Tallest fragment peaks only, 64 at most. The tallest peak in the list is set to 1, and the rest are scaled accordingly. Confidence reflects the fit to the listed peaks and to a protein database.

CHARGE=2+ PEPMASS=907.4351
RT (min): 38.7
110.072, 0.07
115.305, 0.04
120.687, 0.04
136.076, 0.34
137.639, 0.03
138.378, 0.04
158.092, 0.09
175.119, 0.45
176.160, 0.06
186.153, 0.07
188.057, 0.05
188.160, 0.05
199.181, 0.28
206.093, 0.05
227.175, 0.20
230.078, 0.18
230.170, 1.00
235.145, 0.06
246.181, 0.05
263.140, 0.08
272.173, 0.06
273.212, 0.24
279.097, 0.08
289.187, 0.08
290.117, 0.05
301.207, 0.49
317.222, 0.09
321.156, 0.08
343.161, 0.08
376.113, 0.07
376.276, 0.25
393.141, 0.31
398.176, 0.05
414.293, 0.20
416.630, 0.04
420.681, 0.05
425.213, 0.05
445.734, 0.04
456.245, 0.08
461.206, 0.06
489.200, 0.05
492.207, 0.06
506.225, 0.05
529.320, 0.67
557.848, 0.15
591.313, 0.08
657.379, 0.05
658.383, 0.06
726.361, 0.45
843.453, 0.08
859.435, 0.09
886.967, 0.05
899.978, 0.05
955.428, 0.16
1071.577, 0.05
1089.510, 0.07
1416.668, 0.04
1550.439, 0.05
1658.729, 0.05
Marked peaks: y1 at 175.12; y6 at 726.36; y8 at 955.43; b1 at 301.21; b2 at 414.29; b3 at 529.32; b4 at 657.38; b6 at 859.44; y1-17 at 158.09; y2-17 at 321.16; a1 at 273.21; internal-DN at 230.08; internal-VY-28 at 235.15; internal-VY at 263.14; internal-MSA at 290.12; imm Y at 136.08; whole tag at 230.17
Potential peptides: {"[+229.1629]-ALDQSDNDMSAVYR": "firm"}
Molecular formula: C72[13C]4H121N20[15N]O28S; Explained intensity: 59%; Observed mass: 1812.856 Da; Order not fixed by the main ion series: S5-D6, N7-D8, M9-Y13

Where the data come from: Species of origin: Mus musculus. The sample: strain: C57BL/6 background; material: tibialis anterior muscle; health: mixed: healthy and Duchenne muscular dystrophy models; time: 80 weeks of age; multiplexed genotypes: wild type, mdx, mdx52 (3 mice each); fraction: IEF fraction 07. Proteolysis was carried out with trypsin. Instrument: Q Exactive, HCD.